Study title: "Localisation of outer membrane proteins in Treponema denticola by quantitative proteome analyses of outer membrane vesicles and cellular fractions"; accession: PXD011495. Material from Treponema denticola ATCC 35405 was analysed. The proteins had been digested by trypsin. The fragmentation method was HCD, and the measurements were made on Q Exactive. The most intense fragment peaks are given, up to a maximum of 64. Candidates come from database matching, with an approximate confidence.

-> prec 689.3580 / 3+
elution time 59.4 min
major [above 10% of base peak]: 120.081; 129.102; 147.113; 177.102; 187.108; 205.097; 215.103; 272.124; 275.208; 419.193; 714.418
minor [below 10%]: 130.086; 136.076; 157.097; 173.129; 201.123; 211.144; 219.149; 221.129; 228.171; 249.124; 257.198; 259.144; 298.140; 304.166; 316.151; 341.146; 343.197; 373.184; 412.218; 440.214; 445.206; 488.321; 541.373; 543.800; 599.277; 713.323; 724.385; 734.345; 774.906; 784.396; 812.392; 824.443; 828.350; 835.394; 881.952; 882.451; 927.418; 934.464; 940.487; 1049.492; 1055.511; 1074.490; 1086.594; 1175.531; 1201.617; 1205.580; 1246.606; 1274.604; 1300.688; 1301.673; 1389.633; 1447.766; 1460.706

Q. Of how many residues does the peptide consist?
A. Length: 18 residues.

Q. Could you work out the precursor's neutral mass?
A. Take the m/z, subtract 1.00728, multiply what remains by 3, and you get 2065.052 Da.

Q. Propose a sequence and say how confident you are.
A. FGVDVTFVDTRDPENVKK (confident)

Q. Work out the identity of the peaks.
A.
imm F: 120.081
y1-H2O: 129.102
y1-NH3: 130.086
y1: 147.113
int. GV: 157.097
int. VT-CO: 173.129
a2: 177.102
int. VD-CO: 187.108
int. VT: 201.123
b2: 205.097
int. VD: 215.103
int. TF-CO: 221.129
int. VK: 228.171
int. TF: 249.124
y2-H2O: 257.198
int. GVD: 272.124
y2: 275.208
int. DVT-H2O: 298.140
b3: 304.166
int. DVT: 316.151
int. PEN: 341.146
int. DTR: 373.184
b4: 419.193
int. PENV: 440.214
y4: 488.321
y9++: 543.800
y6: 714.418
y12++: 724.385
y13++: 774.906
y14++: 824.443
y15++: 881.952
y15++ isotope: 882.451
y9: 1086.594
y10: 1201.617
y11: 1300.688
y12: 1447.766